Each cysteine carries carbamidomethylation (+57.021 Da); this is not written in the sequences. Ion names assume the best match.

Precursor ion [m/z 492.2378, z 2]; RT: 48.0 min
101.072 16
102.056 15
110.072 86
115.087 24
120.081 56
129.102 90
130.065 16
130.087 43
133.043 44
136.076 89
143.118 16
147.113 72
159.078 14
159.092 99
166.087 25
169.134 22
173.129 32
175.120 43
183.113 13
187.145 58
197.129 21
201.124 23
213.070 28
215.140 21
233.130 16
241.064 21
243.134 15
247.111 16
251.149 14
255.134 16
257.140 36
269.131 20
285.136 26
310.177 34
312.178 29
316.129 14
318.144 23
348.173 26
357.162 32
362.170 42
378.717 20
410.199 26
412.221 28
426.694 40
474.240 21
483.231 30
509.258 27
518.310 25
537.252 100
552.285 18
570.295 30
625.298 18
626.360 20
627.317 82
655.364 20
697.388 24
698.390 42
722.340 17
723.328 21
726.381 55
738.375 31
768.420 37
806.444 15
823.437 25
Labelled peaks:
129.10	y1-H2O
130.09	y1-NH3
133.04	a1
136.08	imm Y
147.11	y1
310.18	y2
318.14	int. GPY
357.16	b3
412.22	y7++
483.23	parent-H2O++
552.29	y4-H2O
570.30	y4
627.32	y5
726.38	y6
823.44	y7
Interpretation: CPVGPYYK
Conf.: 0.99
Modifications: only the fixed ones | Elemental formula: C46H66N10O12S | Precursor mass error: +2.9 ppm | Observed mass: 982.461 Da | Specificity: one end was not made by the enzyme | Stretches of unproven order: P5-Y6

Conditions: Protease used: trypsin. Fragmentation mode: HCD.